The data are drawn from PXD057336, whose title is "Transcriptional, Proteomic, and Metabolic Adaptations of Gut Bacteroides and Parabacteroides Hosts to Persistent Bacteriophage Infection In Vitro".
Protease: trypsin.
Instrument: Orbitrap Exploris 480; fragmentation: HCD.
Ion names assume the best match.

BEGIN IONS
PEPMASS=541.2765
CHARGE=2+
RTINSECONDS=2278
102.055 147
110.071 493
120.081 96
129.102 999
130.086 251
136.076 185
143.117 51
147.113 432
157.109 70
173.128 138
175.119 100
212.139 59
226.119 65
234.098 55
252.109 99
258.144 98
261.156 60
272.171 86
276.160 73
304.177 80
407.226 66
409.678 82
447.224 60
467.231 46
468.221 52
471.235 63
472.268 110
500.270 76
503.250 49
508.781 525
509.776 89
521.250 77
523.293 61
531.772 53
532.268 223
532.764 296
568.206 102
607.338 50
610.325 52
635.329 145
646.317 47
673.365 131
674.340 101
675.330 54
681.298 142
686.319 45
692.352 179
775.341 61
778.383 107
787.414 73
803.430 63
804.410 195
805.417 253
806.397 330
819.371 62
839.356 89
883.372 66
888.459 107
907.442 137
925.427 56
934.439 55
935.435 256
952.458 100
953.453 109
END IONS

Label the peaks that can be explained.
y(1) (147.113), y(2) (276.160), y(4) (447.224), y(7) (778.383), b(2) (304.177), b(4) (472.268), b(5) (635.329), b(6) (692.352), b(7) (806.397), b(8) (935.435), b(8)^2+ (468.221), y(1)-H2O (129.102), y(1)-NH3 (130.086), y(2)-H2O (258.144), y(8)-H2O (907.442), b(6)-H2O (674.340), b(6)-NH3 (675.330), a(5) (607.338), precursor-H2O^2+ (532.268), precursor-NH3^2+ (532.764), imm E (102.055), imm F (120.081), imm Y (136.076)

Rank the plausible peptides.
1. RFPAYGNEK (0.99)